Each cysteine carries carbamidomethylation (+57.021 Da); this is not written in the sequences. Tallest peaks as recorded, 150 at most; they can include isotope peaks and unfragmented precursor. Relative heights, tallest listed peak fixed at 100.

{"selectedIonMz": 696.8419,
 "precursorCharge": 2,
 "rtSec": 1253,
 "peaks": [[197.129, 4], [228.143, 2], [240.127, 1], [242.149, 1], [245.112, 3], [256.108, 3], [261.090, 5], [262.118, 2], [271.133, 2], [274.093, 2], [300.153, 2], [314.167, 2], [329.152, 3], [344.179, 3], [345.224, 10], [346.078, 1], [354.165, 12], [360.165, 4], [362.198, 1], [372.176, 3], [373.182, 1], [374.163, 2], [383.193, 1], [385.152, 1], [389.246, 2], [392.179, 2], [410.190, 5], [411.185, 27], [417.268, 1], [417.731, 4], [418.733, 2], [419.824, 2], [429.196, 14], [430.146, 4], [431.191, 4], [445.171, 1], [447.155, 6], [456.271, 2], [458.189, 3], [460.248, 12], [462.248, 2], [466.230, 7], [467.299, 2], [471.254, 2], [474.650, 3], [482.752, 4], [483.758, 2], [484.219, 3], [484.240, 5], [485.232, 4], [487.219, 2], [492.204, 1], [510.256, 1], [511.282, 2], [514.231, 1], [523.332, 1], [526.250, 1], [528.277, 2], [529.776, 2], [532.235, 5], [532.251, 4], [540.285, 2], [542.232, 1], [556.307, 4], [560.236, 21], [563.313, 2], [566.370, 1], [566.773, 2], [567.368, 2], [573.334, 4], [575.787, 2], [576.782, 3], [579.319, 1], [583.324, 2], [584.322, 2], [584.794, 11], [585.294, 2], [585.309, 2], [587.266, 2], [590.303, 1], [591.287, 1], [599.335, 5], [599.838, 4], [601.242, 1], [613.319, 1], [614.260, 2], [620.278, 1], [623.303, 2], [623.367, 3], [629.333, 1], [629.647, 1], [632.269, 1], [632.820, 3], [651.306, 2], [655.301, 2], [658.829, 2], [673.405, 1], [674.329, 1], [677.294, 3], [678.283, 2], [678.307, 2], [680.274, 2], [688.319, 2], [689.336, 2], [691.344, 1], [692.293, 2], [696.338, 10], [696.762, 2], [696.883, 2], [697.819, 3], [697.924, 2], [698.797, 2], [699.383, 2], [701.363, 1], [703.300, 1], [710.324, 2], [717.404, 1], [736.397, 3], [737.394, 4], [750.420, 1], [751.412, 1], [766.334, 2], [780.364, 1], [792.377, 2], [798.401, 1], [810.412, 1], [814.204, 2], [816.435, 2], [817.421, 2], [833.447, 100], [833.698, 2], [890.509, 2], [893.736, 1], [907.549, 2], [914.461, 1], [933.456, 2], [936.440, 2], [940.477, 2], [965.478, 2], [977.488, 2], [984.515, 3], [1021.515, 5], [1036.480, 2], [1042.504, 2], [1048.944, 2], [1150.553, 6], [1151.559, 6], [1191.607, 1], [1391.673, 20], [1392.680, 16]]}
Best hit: ELEGMPYLDGLR - very strong, 99%
Chemical formula: C61H97N15O20S
Precursor error: -4.5 ppm
Protein match: Anthranilate synthase (Amuc_1531, B2ULG5)
Residues: 79-90
Taxon: Akkermansia muciniphila
Measured neutral mass: 1391.669 Da
Peak assignments:
mz,ion
345.224,y3
460.248,y4
573.334,y5
736.397,y6
833.447,y7
482.752,y8++
1021.515,y9
1150.553,y10
575.787,y10++
372.176,b3
429.196,b4
560.236,b5
556.307,y5-NH3
566.773,y10-H2O++
354.165,b3-H2O
411.185,b4-H2O
542.232,b5-H2O
344.179,a3
1392.680,precursor
300.153,int(LEG)
392.179,int(YLD)
431.191,int(LEGM)
1151.559,y10 isotope

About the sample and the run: Species: Akkermansia muciniphila ATCC BAA-835. Experimental condition: strain: ATCC BAA-835; treatment: monoculture; medium: BHI base medium; material: cell pellet; time: 24 h. The proteins had been digested by trypsin. The spectra were recorded on timsTOF Pro.